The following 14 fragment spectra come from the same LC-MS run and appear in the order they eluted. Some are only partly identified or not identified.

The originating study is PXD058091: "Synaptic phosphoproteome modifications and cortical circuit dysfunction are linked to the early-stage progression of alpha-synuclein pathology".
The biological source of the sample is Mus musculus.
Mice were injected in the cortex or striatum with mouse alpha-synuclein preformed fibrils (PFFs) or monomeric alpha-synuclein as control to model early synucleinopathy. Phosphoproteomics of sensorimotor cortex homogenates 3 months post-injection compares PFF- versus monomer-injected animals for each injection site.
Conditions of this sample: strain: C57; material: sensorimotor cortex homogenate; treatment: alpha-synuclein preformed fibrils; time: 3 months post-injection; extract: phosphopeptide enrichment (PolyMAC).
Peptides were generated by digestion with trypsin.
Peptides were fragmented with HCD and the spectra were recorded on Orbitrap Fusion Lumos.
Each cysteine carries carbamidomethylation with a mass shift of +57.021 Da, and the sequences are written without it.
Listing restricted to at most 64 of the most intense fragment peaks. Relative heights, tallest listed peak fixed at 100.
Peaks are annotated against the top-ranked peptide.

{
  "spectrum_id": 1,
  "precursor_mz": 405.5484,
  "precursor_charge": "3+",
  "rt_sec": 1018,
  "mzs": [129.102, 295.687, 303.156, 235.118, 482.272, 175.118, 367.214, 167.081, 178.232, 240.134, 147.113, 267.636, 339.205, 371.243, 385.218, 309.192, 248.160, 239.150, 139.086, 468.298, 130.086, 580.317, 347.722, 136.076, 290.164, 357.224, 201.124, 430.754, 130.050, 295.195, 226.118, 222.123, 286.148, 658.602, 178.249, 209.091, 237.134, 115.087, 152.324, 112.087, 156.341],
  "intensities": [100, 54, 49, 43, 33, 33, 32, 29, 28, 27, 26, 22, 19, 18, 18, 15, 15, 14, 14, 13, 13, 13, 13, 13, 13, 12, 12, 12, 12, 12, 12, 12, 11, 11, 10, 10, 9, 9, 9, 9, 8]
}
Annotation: no assignments
Peptide: no confident match

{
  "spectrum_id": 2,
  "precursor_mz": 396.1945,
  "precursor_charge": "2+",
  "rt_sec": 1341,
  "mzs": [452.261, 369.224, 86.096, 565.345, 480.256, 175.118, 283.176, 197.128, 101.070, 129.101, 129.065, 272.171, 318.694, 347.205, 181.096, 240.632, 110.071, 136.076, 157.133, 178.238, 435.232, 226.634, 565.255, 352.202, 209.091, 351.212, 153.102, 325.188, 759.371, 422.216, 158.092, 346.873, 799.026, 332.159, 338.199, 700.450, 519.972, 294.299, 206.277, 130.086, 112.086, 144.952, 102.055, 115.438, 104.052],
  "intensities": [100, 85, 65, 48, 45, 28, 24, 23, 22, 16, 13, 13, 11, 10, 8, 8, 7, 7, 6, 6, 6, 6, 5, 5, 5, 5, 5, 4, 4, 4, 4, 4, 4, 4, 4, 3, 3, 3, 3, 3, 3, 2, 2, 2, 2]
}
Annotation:
* 452.261 = y4-H3PO4
* 369.224 = y3
* 86.096 = immonium L/I
* 565.345 = y5-H3PO4
* 175.118 = y1
* 283.176 = y5-H3PO4²⁺
* 101.070 = a2
* 129.065 = b2
* 272.171 = y2
* 318.694 = y6-H3PO4²⁺
* 347.205 = precursor-H3PO4²⁺
* 226.634 = y4-H3PO4²⁺
* 352.202 = y3-NH3
* 351.212 = y3-H2O
* 325.188 = b4-H3PO4
* 158.092 = y1-NH3
* 332.159 = y5²⁺
* 112.086 = immonium R-NH3
Peptide: GAIT(+79.97)PPR
ID confidence: probable
Chemical formula: C31H55N10O12P
Error: +0.7 ppm
Matched intensity: 70%
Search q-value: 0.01

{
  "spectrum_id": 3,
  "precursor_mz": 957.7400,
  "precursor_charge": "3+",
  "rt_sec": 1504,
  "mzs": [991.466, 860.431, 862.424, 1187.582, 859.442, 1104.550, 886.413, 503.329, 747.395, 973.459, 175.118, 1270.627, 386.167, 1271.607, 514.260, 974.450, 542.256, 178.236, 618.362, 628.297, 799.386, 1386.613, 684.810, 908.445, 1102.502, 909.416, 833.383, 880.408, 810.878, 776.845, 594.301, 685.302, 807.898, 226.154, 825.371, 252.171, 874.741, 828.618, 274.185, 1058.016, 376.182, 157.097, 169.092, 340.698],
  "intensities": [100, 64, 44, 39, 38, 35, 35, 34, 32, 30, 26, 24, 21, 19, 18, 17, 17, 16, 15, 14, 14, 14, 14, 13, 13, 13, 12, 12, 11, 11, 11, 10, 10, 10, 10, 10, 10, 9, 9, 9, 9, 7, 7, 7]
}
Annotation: no assignments
Peptide: no peptide assigned

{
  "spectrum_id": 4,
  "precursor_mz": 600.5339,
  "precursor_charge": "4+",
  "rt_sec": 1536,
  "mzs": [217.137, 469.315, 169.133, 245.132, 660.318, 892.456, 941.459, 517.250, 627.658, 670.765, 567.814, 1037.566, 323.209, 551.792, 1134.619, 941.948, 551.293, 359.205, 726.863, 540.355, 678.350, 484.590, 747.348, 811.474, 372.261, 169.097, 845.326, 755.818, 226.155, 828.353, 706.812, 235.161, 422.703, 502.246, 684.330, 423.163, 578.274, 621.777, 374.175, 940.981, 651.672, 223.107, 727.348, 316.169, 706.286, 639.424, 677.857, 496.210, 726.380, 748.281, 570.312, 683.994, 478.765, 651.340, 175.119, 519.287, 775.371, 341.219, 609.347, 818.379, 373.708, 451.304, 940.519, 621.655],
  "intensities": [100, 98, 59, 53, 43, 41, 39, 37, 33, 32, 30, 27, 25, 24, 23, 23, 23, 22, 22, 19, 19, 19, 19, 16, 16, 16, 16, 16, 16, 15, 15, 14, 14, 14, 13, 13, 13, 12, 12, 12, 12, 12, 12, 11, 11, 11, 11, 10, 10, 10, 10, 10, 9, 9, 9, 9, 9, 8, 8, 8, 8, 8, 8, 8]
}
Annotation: no assignments
Peptide: unidentified

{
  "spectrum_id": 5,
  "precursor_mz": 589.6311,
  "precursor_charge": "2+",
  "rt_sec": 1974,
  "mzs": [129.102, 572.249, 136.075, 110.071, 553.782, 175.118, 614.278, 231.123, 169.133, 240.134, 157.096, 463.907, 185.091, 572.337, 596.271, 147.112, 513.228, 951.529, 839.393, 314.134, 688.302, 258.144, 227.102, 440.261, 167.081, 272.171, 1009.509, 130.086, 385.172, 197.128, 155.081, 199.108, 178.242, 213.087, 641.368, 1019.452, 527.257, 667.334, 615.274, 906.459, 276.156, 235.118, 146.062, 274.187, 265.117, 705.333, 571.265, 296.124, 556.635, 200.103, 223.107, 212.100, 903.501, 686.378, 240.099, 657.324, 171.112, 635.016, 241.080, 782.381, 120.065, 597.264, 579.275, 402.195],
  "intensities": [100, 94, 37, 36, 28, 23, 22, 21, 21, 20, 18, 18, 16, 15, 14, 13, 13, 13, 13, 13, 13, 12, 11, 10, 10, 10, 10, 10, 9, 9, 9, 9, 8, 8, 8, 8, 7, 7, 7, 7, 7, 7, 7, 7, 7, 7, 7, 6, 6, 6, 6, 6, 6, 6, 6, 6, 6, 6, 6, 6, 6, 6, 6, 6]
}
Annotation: no assignments
Peptide: not identified

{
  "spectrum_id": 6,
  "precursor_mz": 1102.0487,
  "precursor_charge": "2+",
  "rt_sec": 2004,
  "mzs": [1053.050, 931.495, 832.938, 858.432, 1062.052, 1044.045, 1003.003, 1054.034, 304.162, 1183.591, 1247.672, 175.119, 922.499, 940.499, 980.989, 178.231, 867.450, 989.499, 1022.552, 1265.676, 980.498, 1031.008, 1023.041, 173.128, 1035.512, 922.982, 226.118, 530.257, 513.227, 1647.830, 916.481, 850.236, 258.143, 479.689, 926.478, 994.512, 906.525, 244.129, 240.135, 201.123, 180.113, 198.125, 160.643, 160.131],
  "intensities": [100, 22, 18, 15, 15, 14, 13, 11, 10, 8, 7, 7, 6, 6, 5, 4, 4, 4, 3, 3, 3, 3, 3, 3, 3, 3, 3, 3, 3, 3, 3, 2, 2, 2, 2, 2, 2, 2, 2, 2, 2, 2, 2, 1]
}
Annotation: no assignments
Peptide: unknown

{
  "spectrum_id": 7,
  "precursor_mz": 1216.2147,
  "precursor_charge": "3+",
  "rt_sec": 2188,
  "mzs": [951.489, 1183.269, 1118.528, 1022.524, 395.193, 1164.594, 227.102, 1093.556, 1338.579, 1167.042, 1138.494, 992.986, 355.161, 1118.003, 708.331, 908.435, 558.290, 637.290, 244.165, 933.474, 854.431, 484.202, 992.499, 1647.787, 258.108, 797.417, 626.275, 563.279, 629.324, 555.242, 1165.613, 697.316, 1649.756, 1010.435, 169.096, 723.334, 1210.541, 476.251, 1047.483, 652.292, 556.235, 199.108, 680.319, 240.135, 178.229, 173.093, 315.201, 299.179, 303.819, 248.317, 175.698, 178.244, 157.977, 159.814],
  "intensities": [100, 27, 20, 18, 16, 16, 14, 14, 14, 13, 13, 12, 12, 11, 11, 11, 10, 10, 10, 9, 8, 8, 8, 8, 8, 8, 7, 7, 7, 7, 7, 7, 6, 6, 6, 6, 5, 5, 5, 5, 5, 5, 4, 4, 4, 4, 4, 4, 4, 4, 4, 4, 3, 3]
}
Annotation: no assignments
Peptide: no confident match

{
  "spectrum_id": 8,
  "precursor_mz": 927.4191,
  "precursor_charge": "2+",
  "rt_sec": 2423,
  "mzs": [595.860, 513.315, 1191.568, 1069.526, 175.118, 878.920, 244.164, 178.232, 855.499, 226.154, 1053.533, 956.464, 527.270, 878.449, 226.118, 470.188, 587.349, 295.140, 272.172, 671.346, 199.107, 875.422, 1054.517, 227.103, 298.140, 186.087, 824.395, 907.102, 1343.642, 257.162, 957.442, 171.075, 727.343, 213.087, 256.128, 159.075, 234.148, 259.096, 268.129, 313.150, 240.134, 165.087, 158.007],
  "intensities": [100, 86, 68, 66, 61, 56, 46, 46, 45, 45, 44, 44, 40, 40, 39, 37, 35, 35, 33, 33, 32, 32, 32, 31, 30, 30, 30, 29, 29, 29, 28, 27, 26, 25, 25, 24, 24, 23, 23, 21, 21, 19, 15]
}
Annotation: no assignments
Peptide: not identified

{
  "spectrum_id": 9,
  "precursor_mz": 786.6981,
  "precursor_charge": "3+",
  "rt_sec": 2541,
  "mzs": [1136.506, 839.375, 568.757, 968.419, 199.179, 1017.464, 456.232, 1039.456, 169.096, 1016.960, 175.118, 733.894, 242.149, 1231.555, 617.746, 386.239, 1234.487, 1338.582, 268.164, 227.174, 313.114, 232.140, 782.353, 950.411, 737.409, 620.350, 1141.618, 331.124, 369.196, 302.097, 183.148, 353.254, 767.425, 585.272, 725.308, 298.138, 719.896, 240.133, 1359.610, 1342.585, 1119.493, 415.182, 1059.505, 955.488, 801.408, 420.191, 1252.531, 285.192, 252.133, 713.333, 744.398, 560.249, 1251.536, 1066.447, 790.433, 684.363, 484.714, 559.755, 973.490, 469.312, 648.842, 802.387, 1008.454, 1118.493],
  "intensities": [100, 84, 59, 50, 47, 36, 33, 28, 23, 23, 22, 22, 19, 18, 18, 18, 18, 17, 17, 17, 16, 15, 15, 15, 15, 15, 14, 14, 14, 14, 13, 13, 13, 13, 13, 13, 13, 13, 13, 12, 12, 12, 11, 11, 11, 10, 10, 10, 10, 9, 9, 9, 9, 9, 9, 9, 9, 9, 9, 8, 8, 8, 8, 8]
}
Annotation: no assignments
Peptide: unassigned

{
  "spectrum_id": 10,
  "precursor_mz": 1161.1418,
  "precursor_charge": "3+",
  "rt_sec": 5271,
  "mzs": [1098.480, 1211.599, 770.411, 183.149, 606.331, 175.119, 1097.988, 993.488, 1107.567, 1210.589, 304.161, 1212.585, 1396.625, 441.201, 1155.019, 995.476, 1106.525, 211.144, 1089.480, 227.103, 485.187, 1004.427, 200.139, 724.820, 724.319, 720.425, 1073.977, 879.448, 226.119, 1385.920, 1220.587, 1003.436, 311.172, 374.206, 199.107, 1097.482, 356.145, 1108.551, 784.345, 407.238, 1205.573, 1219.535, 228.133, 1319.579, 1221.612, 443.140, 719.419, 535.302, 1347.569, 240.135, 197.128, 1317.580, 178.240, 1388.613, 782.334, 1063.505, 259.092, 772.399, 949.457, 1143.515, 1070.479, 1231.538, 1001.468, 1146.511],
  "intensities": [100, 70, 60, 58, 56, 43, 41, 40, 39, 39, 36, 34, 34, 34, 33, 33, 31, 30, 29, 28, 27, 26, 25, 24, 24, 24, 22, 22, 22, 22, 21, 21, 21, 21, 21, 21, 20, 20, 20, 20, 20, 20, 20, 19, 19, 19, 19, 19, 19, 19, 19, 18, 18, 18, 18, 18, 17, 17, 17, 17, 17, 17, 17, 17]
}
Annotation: no assignments
Peptide: unknown

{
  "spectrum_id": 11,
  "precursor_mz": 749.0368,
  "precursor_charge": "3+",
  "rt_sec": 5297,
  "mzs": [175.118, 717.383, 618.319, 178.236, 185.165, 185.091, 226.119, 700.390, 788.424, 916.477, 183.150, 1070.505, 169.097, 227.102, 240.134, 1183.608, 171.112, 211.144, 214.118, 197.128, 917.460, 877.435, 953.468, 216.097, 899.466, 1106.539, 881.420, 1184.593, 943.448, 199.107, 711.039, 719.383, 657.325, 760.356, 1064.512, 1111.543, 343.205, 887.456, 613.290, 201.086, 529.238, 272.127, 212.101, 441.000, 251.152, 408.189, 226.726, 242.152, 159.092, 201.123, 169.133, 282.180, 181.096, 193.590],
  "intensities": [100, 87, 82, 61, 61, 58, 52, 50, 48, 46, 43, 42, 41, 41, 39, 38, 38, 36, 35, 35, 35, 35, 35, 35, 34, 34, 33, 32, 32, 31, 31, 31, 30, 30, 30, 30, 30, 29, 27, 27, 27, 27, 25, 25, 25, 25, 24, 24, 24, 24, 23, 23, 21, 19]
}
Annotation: no assignments
Peptide: no reliable match

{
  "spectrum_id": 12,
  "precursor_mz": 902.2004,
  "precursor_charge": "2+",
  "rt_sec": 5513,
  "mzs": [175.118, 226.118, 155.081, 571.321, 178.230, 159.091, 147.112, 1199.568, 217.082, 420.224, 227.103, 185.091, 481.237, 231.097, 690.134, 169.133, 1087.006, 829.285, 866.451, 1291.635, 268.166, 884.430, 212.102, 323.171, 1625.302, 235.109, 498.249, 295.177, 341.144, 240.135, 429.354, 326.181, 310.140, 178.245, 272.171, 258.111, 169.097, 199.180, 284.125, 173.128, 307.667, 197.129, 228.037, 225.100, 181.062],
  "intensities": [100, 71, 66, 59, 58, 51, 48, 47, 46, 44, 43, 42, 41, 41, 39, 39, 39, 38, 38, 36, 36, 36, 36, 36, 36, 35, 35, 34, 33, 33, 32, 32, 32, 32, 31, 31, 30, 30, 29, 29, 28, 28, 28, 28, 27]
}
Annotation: no assignments
Peptide: not identified

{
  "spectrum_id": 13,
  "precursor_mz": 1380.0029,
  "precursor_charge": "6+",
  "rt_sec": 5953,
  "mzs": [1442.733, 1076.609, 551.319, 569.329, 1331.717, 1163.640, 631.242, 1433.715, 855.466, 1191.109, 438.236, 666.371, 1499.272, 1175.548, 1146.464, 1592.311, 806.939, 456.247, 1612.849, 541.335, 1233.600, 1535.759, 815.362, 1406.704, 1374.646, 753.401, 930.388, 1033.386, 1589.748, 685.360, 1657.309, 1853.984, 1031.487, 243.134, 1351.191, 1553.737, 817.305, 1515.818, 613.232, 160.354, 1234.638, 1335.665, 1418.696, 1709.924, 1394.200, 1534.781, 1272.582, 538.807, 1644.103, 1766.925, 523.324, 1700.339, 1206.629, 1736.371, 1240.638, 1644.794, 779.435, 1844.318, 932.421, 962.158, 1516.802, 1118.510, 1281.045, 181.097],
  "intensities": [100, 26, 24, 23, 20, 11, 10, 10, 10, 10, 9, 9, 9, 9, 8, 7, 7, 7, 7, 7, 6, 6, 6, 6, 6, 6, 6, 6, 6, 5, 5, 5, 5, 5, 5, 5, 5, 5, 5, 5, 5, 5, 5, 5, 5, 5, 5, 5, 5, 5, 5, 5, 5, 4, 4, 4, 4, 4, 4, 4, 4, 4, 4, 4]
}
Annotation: no assignments
Peptide: no confident match

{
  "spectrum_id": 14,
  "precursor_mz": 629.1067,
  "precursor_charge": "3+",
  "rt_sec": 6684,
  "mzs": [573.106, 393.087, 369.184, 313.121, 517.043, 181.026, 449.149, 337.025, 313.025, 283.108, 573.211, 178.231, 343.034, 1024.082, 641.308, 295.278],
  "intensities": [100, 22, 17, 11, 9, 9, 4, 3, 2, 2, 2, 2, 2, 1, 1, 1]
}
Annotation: no assignments
Peptide: unassigned